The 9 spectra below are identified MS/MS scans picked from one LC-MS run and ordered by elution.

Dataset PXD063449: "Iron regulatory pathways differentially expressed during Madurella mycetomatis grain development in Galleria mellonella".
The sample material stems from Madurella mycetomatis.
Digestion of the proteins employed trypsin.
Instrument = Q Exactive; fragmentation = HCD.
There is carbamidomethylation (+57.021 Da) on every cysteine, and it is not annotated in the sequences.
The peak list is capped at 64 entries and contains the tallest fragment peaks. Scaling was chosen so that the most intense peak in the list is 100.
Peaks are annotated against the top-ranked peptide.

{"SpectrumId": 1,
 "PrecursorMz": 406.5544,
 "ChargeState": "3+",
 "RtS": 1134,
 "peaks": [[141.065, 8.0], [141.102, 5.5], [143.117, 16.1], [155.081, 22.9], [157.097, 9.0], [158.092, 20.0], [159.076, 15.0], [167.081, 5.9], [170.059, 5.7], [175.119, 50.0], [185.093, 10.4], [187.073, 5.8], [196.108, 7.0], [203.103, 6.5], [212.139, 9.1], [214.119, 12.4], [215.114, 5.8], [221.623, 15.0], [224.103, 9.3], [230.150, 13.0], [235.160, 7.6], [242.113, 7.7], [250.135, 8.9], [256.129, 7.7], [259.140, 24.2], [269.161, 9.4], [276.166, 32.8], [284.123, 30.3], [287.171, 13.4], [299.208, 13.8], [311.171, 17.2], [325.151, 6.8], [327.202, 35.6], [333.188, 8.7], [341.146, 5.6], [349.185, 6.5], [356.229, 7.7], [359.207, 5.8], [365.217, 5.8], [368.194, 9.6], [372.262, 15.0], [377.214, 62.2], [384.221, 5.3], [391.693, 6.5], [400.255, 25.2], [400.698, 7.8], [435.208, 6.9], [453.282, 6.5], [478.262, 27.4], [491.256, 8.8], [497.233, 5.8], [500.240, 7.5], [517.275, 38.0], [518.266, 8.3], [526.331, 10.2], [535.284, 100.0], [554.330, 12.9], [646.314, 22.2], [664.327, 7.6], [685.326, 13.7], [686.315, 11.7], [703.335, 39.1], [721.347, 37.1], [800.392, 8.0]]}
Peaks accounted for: {"175.119": "y1", "276.166": "y2", "377.214": "y3", "478.262": "y4", "535.284": "y5", "664.327": "y6", "721.347": "y7", "230.150": "b2", "287.171": "b3", "400.255": "b4", "554.330": "b6", "158.092": "y1-NH3", "259.140": "y2-NH3", "359.207": "y3-H2O", "517.275": "y5-H2O", "646.314": "y6-H2O", "703.335": "y7-H2O", "800.392": "y8-H2O", "400.698": "y8-H2O++", "212.139": "b2-H2O", "269.161": "b3-H2O", "333.188": "b7-H2O++", "372.262": "a4", "526.331": "a6", "141.065": "GT-H2O internal", "155.081": "PG internal", "159.076": "GT internal", "185.093": "TT-H2O internal", "187.073": "GE internal", "203.103": "TT internal", "284.123": "PGE internal", "299.208": "KGL internal", "341.146": "PGEG internal"}
Putative peptide: TKGLPGEGTTTR
Confidence: 99%
Formula: C50H88N16O19 | Calculated mass: 1216.6412 Da | Explained intensity: 71% | Bond coverage: 10 of 11 | Order not shown by the fragments: T1-K2

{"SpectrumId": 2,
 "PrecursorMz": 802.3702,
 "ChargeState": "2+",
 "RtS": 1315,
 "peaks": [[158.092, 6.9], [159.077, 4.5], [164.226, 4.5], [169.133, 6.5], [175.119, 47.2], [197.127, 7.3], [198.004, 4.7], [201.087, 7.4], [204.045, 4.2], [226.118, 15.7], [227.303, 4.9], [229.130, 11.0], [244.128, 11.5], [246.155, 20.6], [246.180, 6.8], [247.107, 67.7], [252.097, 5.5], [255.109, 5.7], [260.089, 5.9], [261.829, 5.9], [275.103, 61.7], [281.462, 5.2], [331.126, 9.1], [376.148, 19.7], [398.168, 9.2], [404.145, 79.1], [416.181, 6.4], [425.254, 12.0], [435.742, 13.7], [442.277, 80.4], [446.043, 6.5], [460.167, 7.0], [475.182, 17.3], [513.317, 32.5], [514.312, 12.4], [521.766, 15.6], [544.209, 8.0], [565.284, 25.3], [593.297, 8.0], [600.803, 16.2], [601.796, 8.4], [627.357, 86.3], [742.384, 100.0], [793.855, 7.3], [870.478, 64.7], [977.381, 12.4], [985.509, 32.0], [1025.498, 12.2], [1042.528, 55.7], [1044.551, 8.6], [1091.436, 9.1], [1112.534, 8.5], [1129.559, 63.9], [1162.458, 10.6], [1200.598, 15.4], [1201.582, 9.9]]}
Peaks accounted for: {"175.119": "y1", "246.155": "y2", "442.277": "y4", "513.317": "y5", "627.357": "y6", "742.384": "y7", "870.478": "y8", "435.742": "y8++", "985.509": "y9", "1042.528": "y10", "521.766": "y10++", "1129.559": "y11", "565.284": "y11++", "1200.598": "y12", "600.803": "y12++", "275.103": "b2", "404.145": "b3", "475.182": "b4", "977.381": "b9", "1091.436": "b10", "1162.458": "b11", "158.092": "y1-NH3", "229.130": "y2-NH3", "425.254": "y4-NH3", "1025.498": "y10-NH3", "1112.534": "y11-NH3", "544.209": "b5-H2O", "247.107": "a2", "376.148": "a3", "793.855": "p-NH3++", "159.077": "AS internal", "169.133": "PV-CO internal", "197.127": "PV internal", "201.087": "EA internal", "244.128": "DK internal", "260.089": "SGD internal", "331.126": "ASGD internal", "398.168": "DNAP internal", "416.181": "GDKD internal"}
Putative peptide: (-17.03)-QYEASGDKDNAPVAR
Confidence: 99%
Formula: C67H102N20O26 | Calculated mass: 1602.7274 Da | Explained intensity: 90% | Bond coverage: 12 of 14 | Order not shown by the fragments: Q1-Y2, P12-V13

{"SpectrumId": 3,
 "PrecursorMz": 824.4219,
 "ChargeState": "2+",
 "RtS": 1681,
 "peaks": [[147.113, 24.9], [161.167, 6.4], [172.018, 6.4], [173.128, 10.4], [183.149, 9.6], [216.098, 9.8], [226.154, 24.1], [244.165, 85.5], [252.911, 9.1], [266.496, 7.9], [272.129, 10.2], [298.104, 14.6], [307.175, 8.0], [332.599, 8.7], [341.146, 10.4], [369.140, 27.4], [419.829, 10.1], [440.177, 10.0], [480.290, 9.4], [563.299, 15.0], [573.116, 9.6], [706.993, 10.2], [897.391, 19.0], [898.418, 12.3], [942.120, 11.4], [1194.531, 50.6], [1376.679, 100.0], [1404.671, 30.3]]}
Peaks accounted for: {"147.113": "y1", "244.165": "y2", "298.104": "b3", "369.140": "b4", "440.177": "b5", "1194.531": "b12", "1404.671": "b14", "226.154": "y2-H2O", "341.146": "a4", "1376.679": "a14"}
Putative peptide: (-17.03)-QDAAAETARPAEPIPK
Confidence: 90%
Formula: C71H114N20O25 | Calculated mass: 1646.8264 Da | Explained intensity: 67% | Bond coverage: 6 of 15 | Order not shown by the fragments: Q1-A3, E6-E12, P13-I14

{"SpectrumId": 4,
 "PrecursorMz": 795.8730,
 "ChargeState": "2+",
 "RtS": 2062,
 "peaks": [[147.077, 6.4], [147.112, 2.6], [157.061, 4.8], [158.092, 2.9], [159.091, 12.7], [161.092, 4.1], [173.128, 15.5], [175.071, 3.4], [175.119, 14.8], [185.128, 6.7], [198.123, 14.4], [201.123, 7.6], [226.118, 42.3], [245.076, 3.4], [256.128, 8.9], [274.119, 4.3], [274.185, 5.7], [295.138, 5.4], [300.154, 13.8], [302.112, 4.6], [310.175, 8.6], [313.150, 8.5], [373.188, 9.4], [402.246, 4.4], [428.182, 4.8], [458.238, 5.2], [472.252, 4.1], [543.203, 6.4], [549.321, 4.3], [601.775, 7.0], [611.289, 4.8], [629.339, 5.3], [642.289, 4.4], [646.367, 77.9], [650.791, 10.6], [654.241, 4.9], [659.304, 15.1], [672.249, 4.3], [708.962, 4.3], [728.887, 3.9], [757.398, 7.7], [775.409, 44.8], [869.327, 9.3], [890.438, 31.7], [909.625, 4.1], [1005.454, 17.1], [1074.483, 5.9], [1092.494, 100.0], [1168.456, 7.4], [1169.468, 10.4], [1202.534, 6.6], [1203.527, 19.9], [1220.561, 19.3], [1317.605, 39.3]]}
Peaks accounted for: {"175.119": "y1", "274.185": "y2", "402.246": "y3", "549.321": "y4", "646.367": "y5", "775.409": "y6", "890.438": "y7", "1005.454": "y8", "1092.494": "y9", "1220.561": "y10", "1317.605": "y11", "659.304": "y11++", "175.071": "b2", "158.092": "y1-NH3", "629.339": "y5-NH3", "757.398": "y6-H2O", "1074.483": "y9-H2O", "1202.534": "y10-H2O", "1203.527": "y10-NH3", "601.775": "y10-H2O++", "650.791": "y11-NH3++", "157.061": "b2-H2O", "256.128": "b3-H2O", "147.077": "a2", "198.123": "PQ-CO internal", "226.118": "PQ internal", "245.076": "DE internal", "295.138": "PQS-H2O internal", "313.150": "PQS internal", "373.188": "PFQ internal", "472.252": "PFQV internal", "543.203": "PQSDD internal", "672.249": "PQSDDE internal"}
Putative peptide: SSVPQSDDEPFQVR
Confidence: 99%
Formula: C67H103N19O26 | Calculated mass: 1589.7322 Da | Explained intensity: 80% | Bond coverage: 12 of 13 | Order not shown by the fragments: none

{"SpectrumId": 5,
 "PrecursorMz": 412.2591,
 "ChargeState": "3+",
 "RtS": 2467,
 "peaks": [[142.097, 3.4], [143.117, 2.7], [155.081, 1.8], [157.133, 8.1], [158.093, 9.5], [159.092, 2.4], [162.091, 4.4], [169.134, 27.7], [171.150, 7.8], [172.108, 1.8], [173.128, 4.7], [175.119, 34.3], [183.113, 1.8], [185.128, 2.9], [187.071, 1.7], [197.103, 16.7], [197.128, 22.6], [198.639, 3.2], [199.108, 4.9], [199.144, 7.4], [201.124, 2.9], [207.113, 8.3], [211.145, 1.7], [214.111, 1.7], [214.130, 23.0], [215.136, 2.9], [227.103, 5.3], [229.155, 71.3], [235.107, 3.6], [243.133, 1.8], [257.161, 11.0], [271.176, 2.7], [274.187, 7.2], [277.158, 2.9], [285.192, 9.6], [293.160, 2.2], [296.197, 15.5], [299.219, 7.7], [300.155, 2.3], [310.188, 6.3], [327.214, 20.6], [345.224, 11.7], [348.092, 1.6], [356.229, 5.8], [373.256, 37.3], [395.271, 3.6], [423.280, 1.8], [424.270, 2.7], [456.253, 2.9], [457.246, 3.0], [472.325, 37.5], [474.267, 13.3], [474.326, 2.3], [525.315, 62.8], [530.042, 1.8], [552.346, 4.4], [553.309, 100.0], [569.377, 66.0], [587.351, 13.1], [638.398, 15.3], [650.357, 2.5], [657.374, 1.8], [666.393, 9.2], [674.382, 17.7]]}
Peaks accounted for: {"175.119": "y1", "274.187": "y2", "373.256": "y3", "472.325": "y4", "569.377": "y5", "285.192": "y5++", "214.130": "b2", "327.214": "b3", "424.270": "b4", "553.309": "b5", "277.158": "b5++", "666.393": "b6", "158.093": "y1-NH3", "257.161": "y2-NH3", "356.229": "y3-NH3", "552.346": "y5-NH3", "197.103": "b2-NH3", "310.188": "b3-NH3", "299.219": "a3", "525.315": "a5", "638.398": "a6", "169.134": "PV-CO internal", "171.150": "VV-CO internal", "197.128": "PV internal", "199.108": "PE-CO internal", "199.144": "VV internal", "211.145": "LP internal", "227.103": "PE internal", "243.133": "EI internal", "296.197": "PVV internal", "215.136": "b2 isotope"}
Putative peptide: GRLPEIPVVVR
Confidence: 99%
Formula: C56H99N17O14 | Calculated mass: 1233.7557 Da | Explained intensity: 74% | Bond coverage: 9 of 10 | Order not shown by the fragments: G1-R2

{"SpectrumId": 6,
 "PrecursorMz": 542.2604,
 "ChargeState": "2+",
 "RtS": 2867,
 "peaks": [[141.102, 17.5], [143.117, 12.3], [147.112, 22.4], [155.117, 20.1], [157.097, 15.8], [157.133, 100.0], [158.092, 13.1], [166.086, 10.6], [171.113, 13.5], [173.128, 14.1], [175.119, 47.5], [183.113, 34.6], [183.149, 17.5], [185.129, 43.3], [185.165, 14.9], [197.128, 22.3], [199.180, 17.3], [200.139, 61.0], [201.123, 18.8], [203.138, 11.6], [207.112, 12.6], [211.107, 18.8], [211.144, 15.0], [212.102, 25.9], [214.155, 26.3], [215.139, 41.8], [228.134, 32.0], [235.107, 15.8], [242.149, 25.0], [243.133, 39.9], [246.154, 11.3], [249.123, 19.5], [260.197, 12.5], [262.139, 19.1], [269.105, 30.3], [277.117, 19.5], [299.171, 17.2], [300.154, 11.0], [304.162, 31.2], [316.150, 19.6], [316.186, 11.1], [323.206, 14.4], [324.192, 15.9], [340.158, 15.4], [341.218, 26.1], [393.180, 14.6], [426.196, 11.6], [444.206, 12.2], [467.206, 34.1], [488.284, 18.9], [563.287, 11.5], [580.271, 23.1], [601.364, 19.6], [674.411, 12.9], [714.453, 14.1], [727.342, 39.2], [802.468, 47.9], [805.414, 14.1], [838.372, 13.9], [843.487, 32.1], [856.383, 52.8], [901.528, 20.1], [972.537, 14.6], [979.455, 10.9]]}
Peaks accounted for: {"175.119": "y1", "304.162": "y2", "580.271": "y4", "727.342": "y5", "856.383": "y6", "228.134": "b2", "158.092": "y1-NH3", "838.372": "y6-H2O", "211.107": "b2-NH3", "200.139": "a2"}
Putative peptide: NLEFFEER
Confidence: 98%
Formula: C49H70N12O16 | Calculated mass: 1082.5033 Da | Explained intensity: 23% | Bond coverage: 5 of 7 | Order not shown by the fragments: N1-L2, F5-E6

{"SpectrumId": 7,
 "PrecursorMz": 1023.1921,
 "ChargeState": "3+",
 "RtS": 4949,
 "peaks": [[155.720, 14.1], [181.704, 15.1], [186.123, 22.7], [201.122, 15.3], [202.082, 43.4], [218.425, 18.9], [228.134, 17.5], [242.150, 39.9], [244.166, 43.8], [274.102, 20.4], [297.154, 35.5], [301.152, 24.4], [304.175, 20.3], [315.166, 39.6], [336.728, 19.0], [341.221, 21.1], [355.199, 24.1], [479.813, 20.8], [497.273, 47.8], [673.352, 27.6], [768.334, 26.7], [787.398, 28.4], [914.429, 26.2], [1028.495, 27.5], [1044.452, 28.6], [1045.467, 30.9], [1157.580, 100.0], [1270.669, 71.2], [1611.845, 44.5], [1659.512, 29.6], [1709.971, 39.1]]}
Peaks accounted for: {"244.166": "y2", "673.352": "y6", "787.398": "y7", "1157.580": "y11", "1270.669": "y12", "1709.971": "y16", "201.122": "b2", "315.166": "b3", "355.199": "y3-H2O", "297.154": "b3-H2O", "186.123": "KG internal", "202.082": "SN internal", "228.134": "NI internal", "242.150": "IQ internal", "301.152": "SNV internal", "341.221": "VIQ internal"}
Putative peptide: ISNVDSQGSDQNIVIQVIGEIANKGDEPK
Confidence: 90%
Formula: C129H215N37O49 | Calculated mass: 3066.5469 Da | Explained intensity: 60% | Bond coverage: 8 of 28 | Order not shown by the fragments: I1-S2, V4-I13, V14-V17, G19-A22, K24-E27, P28-K29

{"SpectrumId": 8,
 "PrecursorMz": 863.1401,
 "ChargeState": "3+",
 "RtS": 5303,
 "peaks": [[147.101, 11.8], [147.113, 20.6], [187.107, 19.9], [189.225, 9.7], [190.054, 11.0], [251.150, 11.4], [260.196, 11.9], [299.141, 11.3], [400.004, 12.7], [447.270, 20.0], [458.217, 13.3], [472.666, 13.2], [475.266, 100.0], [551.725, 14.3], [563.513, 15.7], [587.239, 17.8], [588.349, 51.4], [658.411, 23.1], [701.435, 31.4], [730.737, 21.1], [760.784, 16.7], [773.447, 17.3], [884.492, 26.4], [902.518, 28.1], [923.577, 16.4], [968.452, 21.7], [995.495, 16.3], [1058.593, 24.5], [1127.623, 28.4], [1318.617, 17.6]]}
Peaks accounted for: {"147.113": "y1", "260.196": "y2", "658.411": "y6", "773.447": "y7", "475.266": "b4", "588.349": "b5", "701.435": "b6", "902.518": "b8", "1058.593": "b10", "884.492": "b8-H2O", "1127.623": "b11-H2O", "447.270": "a4", "187.107": "SV internal", "251.150": "IH internal"}
Putative peptide: (-17.03)-QIIHLINSVGSVVNNDKDIGDLLK
Confidence: 90%
Formula: C114H191N31O37 | Calculated mass: 2586.4017 Da | Explained intensity: 63% | Bond coverage: 9 of 23 | Order not shown by the fragments: Q1-H4, N7-S8, V9-G10, S11-K17, I19-L22

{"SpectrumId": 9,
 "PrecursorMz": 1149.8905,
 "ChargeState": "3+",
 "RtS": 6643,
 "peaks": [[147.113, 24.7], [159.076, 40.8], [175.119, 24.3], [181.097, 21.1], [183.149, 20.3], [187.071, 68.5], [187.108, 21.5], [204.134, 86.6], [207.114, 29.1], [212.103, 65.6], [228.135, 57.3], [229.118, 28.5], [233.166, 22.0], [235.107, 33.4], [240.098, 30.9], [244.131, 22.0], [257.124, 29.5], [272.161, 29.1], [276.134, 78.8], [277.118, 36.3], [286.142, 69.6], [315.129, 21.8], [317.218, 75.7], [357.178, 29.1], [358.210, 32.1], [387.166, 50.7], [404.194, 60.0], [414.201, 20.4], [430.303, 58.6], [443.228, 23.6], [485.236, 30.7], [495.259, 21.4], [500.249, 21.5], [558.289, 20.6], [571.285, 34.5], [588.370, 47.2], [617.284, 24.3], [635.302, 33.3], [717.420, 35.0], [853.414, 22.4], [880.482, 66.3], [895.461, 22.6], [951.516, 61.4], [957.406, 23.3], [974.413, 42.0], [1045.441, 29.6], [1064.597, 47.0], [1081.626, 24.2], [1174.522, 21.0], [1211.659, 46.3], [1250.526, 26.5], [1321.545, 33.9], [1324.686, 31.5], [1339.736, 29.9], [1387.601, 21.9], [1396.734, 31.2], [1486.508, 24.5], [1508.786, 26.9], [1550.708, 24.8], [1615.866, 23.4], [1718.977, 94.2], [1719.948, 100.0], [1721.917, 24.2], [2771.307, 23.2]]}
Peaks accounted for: {"147.113": "y1", "204.134": "y2", "317.218": "y3", "430.303": "y4", "588.370": "y6", "717.420": "y7", "880.482": "y8", "951.516": "y9", "1064.597": "y10", "1211.659": "y11", "1339.736": "y12", "187.071": "b2", "286.142": "b3", "414.201": "b4", "485.236": "b5", "1387.601": "b13", "187.108": "y2-NH3", "159.076": "a2", "257.124": "QAG internal", "272.161": "SAL internal", "404.194": "FQQ internal", "495.259": "FLAY internal"}
Putative peptide: DAVQAGDDEKTEQAFEVFQQFLAYESALLGK
Confidence: 99%
Formula: C154H231N37O53 | Calculated mass: 3446.6518 Da | Explained intensity: 41% | Bond coverage: 16 of 30 | Order not shown by the fragments: D1-A2, G6-Q13, A14-Q19, S26-A27